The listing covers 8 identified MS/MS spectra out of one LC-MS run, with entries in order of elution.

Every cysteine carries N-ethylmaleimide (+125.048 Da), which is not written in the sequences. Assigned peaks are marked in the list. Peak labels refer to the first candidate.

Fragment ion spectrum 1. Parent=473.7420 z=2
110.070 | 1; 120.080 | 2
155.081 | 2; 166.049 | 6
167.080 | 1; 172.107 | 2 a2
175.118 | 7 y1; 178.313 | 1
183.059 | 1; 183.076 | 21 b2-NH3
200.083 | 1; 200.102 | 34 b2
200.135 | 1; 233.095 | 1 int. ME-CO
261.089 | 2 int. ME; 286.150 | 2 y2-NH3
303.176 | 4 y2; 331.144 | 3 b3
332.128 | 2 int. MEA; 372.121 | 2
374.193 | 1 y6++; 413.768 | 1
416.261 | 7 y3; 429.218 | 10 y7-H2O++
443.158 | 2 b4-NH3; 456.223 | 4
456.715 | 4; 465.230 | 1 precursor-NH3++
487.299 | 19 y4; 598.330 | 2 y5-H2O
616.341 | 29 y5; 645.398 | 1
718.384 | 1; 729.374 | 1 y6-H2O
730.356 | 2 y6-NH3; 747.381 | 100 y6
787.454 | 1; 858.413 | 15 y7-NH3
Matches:
  AQMEALQR - 99%
Explained intensity: 90%

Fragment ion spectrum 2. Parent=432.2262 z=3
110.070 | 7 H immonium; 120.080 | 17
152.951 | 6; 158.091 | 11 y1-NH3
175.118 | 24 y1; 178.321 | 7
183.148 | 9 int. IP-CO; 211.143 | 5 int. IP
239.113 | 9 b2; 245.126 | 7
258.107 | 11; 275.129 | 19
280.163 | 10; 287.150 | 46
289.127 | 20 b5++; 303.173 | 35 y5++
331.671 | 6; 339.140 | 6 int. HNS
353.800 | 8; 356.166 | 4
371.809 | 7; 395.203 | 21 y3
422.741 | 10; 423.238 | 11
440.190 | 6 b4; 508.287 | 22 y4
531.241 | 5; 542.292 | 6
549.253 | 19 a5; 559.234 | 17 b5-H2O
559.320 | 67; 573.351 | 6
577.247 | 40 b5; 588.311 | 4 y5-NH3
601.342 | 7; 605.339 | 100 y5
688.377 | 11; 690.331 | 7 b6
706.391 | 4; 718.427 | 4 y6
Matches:
  THNSHIPLGYR - 99%
Explained intensity: 57%

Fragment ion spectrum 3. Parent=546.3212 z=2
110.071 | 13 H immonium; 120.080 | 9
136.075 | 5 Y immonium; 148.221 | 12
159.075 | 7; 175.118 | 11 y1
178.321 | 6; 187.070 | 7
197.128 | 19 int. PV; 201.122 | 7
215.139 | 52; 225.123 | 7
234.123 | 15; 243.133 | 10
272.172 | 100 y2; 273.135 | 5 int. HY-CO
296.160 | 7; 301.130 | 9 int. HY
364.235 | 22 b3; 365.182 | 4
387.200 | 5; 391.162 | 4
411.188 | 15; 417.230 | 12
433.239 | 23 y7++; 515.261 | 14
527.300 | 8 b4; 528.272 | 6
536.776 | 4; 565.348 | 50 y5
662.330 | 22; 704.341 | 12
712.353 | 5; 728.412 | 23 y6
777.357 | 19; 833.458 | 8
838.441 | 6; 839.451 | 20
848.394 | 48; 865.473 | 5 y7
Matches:
  LLHYPPVPR - 98%
Explained intensity: 46%

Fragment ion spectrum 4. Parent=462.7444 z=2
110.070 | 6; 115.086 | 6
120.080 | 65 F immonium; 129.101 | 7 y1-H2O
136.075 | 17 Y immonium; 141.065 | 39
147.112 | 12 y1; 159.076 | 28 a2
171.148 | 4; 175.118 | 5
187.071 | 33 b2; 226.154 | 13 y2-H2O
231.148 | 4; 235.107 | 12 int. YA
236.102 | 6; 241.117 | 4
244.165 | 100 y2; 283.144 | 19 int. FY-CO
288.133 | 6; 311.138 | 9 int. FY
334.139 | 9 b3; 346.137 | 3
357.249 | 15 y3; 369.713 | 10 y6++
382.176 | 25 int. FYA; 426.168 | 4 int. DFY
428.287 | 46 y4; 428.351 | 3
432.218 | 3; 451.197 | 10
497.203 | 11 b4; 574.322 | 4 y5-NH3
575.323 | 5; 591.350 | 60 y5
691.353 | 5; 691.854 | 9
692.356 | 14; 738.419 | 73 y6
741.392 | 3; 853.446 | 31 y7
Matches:
  ADFYALPK - 99%
Explained intensity: 82%

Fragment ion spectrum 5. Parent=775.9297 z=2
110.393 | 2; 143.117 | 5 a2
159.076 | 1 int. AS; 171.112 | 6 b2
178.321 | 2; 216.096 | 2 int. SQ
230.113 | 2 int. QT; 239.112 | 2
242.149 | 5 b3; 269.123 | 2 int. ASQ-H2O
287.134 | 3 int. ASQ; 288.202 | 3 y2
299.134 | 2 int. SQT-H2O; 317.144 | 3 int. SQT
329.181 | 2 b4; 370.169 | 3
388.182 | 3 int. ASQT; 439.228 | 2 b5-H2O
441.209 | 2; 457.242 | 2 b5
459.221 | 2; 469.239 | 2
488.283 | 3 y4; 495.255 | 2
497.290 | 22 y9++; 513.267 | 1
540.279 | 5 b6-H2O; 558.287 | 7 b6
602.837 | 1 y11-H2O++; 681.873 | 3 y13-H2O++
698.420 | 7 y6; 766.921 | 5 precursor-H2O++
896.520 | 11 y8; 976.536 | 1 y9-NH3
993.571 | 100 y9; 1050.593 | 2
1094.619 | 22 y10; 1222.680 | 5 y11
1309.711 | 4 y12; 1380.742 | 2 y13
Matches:
  AVASQTPPTPLAELR - 99%
Explained intensity: 92%

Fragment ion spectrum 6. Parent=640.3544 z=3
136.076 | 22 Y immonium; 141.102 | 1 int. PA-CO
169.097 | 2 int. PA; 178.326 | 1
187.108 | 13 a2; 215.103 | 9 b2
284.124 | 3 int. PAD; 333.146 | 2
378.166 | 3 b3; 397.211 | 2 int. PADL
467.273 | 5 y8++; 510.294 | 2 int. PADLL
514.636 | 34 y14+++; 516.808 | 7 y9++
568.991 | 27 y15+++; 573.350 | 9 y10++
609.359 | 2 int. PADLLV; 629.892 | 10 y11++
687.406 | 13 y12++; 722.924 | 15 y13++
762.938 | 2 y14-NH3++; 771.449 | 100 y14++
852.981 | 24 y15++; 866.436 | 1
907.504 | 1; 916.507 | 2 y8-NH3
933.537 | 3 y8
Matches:
  DVYPADLLVPISHARPR - 99%
Explained intensity: 98%
From protein: 2,5-diamino-6-ribosylamino-4(3H)-pyrimidinone 5'-phosphate reductase (FGENESH: predicted gene_9.493, A0A0K3CQ42)
Species: Rhodotorula toruloides

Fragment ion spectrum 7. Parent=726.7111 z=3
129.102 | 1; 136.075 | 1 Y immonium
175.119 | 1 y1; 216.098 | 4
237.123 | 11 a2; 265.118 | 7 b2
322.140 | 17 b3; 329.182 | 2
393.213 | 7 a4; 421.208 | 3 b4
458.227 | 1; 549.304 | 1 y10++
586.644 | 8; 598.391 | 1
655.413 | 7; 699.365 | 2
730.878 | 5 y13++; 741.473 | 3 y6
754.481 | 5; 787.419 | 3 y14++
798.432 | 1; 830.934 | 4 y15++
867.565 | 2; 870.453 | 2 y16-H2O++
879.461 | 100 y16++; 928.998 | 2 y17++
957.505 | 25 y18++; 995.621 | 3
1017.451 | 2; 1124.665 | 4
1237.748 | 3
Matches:
  TYGVPSISFESPGDLLPSRR - 90%
Explained intensity: 81%
Probably co-isolated: SQLEQLVGPLIQK (2+), giving b2 216.098, b3 329.182, b4 458.227, y5 598.391, y6 655.413, b6 699.365, y7 754.481, b7 798.432, y8 867.565, y9 995.621, y10 1124.665, y11 1237.748

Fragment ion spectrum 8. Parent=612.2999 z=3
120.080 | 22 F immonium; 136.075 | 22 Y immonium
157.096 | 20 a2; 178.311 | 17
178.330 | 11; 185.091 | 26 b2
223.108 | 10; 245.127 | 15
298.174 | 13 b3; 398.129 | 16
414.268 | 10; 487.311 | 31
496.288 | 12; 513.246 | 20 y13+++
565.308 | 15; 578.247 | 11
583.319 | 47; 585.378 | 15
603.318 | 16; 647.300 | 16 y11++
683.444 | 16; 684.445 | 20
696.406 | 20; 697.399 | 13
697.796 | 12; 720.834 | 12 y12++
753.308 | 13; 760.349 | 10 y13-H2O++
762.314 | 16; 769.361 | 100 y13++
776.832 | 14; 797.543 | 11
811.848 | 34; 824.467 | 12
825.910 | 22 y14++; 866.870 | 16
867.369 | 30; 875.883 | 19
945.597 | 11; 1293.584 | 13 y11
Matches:
  SPLPFMGDHYLVEAMK - 90%
Explained intensity: 38%

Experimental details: Species listed for the study: Yarrowia lipolytica and Rhodotorula toruloides. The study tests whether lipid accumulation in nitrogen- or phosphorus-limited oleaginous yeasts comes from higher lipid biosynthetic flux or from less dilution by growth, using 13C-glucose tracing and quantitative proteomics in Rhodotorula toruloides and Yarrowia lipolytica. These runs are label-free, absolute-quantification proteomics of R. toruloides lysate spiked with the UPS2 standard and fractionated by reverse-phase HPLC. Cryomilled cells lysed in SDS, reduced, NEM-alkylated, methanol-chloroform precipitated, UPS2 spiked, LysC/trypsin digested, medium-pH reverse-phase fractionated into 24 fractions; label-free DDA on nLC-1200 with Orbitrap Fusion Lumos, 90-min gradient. Conditions of this sample: strain: IFO0880; material: cells; method: label-free data-dependent acquisition, Orbitrap Fusion Lumos. Protease used: trypsin. Fragmentation technique: HCD.